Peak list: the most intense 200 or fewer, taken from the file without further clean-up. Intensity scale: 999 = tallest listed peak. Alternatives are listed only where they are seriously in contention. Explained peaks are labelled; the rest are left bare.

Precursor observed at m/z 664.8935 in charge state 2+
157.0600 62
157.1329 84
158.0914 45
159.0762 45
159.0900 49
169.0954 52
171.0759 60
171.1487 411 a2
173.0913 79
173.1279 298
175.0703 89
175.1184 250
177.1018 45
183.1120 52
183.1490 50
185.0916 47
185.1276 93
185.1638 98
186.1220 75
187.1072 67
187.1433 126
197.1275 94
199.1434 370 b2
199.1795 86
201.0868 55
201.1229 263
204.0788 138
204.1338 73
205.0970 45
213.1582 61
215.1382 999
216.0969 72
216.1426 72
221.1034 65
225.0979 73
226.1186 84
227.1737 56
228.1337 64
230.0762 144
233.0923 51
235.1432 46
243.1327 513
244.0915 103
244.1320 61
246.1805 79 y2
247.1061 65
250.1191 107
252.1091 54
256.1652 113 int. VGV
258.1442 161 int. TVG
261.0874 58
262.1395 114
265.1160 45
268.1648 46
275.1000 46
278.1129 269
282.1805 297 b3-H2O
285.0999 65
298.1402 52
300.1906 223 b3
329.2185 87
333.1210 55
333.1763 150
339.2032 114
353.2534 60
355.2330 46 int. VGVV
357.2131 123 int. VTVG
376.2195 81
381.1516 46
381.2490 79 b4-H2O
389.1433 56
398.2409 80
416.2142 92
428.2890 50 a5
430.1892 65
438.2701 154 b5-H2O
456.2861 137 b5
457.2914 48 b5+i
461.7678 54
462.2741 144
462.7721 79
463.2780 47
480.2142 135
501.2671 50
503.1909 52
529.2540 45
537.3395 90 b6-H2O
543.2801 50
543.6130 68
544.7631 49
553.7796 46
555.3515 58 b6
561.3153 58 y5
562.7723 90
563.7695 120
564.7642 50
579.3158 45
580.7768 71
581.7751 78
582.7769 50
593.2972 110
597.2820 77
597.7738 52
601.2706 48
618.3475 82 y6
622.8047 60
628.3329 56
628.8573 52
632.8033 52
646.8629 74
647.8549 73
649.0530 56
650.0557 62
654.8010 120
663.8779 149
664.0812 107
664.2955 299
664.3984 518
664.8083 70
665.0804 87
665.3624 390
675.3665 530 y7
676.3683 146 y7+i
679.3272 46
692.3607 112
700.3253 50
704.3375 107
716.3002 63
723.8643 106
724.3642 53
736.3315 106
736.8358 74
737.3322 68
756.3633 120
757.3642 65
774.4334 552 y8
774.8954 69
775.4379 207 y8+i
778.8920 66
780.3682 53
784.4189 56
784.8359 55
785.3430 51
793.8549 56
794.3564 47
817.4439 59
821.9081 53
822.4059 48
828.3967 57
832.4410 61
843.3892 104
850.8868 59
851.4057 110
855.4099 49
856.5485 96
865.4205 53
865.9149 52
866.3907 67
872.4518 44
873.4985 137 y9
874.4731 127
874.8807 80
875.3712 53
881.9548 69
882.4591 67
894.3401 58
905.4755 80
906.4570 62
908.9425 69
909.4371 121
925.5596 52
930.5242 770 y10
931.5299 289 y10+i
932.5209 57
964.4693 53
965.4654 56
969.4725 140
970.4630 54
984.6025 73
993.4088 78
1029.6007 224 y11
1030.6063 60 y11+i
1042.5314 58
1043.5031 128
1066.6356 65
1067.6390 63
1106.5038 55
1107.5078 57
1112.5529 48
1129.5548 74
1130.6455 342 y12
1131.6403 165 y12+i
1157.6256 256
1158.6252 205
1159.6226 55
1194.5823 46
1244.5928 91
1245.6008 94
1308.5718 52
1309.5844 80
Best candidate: VVTVGVVGGSDLVK, very high
Chemical formula: C59H105N15O19
Monoisotopic mass: 1327.7711 Da
Error: +1.0 ppm
Explained intensity: 28%
Backbone bonds with an ion: 9 of 13
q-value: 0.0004
Observed mass: 1327.772 Da
Residues the ladder does not order: S10-L12, V13-K14

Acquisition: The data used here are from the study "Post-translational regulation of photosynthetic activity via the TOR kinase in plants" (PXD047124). The sample comes from Nicotiana benthamiana. Sample details: material: leaf; treatment: AZD-8055 (TOR inhibitor); dose: 10 µM. Protein cleavage by trypsin. MS/MS on Q Exactive, fragmentation by HCD.